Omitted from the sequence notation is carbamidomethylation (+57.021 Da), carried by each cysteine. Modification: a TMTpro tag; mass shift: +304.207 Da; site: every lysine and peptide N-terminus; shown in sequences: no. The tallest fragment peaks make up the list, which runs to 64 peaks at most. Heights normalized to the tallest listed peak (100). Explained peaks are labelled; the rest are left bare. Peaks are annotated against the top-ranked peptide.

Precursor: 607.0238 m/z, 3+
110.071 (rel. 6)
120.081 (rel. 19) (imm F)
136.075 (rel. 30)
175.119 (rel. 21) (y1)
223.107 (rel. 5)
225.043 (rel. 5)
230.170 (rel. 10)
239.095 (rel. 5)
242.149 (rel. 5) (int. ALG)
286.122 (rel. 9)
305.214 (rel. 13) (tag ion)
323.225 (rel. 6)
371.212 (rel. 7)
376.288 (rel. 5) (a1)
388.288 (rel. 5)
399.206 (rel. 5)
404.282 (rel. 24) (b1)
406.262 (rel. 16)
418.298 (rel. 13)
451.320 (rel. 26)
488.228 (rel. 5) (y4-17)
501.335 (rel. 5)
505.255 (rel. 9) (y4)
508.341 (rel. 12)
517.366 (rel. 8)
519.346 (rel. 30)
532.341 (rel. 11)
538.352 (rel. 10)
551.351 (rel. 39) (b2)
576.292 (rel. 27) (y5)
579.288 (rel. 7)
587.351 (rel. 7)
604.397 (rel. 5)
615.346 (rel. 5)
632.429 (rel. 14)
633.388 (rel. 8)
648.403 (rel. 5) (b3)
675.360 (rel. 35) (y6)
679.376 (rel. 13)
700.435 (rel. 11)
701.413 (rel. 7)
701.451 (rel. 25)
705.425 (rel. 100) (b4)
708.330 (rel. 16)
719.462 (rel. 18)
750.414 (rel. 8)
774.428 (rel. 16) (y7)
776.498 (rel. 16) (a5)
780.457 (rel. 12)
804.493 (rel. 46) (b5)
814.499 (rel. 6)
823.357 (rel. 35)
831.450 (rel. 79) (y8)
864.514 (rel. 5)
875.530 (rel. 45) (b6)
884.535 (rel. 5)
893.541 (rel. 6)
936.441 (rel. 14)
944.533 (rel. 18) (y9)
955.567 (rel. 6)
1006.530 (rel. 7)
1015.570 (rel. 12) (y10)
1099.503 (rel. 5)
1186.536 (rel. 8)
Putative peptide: VFPGVALGVVACGLR (99%)
Modified residues: only the fixed ones; Chemical formula: C77[13C]7H140N20[15N]2O20S; Share of listed intensity explained: 53%; Bonds covered: 12 of 14; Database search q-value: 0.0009; Protein: NADP-dependent malic enzyme (Me1, P06801); Residues: 457-471; Organism: Mus musculus; Precursor neutral mass: 1818.050 Da; Residues whose order the peaks leave open: C12-L14

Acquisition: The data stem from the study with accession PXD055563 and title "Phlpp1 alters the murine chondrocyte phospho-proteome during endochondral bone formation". The material is from Mus musculus. Enzyme used for proteolysis: trypsin. MS used: Orbitrap Fusion Lumos.